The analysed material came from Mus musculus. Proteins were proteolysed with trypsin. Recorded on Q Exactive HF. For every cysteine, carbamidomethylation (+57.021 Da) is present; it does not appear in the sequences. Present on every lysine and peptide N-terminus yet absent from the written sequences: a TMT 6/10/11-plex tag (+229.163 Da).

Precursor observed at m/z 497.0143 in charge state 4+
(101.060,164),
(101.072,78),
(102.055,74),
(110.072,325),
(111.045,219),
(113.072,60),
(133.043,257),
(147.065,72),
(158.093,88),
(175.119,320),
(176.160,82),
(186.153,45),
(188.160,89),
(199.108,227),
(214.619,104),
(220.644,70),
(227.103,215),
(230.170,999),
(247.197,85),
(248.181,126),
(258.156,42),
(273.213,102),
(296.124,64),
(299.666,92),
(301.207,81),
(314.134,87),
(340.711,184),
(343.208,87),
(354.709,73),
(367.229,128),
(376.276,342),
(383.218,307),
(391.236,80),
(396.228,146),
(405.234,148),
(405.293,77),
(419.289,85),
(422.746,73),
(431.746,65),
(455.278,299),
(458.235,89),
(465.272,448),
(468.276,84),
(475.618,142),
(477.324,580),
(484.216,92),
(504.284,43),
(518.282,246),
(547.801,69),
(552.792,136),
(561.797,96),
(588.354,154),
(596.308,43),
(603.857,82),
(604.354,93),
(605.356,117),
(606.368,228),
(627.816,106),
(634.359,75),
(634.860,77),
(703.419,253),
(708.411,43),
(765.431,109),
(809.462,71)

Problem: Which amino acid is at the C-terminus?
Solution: Lysine (K)

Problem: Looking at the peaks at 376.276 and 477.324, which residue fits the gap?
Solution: Observed difference: 101.048. Matching residue: threonine (T). Residue mass: 101.048.

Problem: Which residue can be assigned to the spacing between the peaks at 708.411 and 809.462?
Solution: The difference is 101.051, which corresponds to threonine (T), residue mass 101.048.

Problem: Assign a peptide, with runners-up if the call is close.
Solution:
#1 RANHTPESCPETK: secure

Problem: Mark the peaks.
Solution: E immonium = 102.055, H immonium = 110.072, C(cam) immonium = 133.043, b2-NH3^2 = 220.644, whole tag = 230.170, int. PES-H2O = 296.124, int. PES = 314.134, y4-H2O^2 = 343.208, b4^2 = 354.709, y1 = 376.276, b5-H2O^2 = 396.228, b5^2 = 405.234, y2 = 477.324, b7^2 = 518.282, b8-H2O^2 = 552.792, b8^2 = 561.797, y3-H2O = 588.354, y3 = 606.368, y4 = 703.419, b4 = 708.411, b5 = 809.462